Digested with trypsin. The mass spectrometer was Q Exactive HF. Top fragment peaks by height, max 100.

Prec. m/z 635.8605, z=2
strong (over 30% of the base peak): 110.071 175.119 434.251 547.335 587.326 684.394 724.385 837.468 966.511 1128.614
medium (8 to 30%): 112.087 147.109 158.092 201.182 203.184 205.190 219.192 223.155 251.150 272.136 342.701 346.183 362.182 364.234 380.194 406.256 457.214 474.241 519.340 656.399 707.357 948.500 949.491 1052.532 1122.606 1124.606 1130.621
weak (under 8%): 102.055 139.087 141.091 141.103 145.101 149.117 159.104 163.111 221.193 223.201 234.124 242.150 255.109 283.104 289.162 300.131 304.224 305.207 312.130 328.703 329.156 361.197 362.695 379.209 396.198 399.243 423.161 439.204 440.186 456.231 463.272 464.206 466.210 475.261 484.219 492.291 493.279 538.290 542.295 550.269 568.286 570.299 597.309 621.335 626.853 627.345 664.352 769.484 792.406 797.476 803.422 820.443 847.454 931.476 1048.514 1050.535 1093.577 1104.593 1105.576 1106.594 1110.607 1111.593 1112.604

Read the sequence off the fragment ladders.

From precursor m/z 635.8605 and charge 2+, the neutral mass comes to 1269.706 Da.

The y-ion series, read from the C-terminus, with a start of 19.018 (water plus a proton):
y1 175.119: +156.101 = R
y2 289.162: +114.043 = N
y3 346.183: +57.021 = G
y4 474.241: +128.058 = Q
y5 587.326: +113.085 = L/I
y6 724.385: +137.059 = H
y7 837.468: +113.083 = L/I
MH+ - last y ion: 433.25 = E with the terminal +304.21

In the b series, reading runs from the N-terminus and begins at a proton (1.007):
b1 434.251: +433.244 = E with the terminal +304.21
b2 547.335: +113.084 = L/I
b3 684.394: +137.059 = H
b4 797.476: +113.082 = L/I

Peptide matched to the spectrum: (itraq8)-ELHIQGNR, computed mass 1269.710 Da. The steps do not tell L from I, so the letters chosen there are not shown by the ladders.

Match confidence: very likely
Fragment matches: y1 at 175.119, y2 at 289.162, y3 at 346.183, y4 at 474.241, y5 at 587.326, y6 at 724.385, y6^2 at 362.695, y7 at 837.468, b1 at 434.251, b2 at 547.335, b3 at 684.394, b4 at 797.476, b4^2 at 399.243, b5^2 at 463.272, y1-NH3 at 158.092, y2-NH3 at 272.136, y3-NH3 at 329.156, y4-H2O at 456.231, y4-NH3 at 457.214, y5-NH3 at 570.299, y6-NH3 at 707.357, y7-NH3 at 820.443, a1 at 406.256, a2 at 519.340, a3 at 656.399, a4 at 769.484, precursor-H2O^2 at 626.853, precursor-NH3^2 at 627.345, internal LH-CO at 223.155, internal IQ at 242.150, internal LH at 251.150, internal QGN at 300.131, internal LHI at 364.234, internal HIQ at 379.209, internal LHIQ at 492.291, immonium E at 102.055, immonium H at 110.071, immonium R-NH3 at 112.087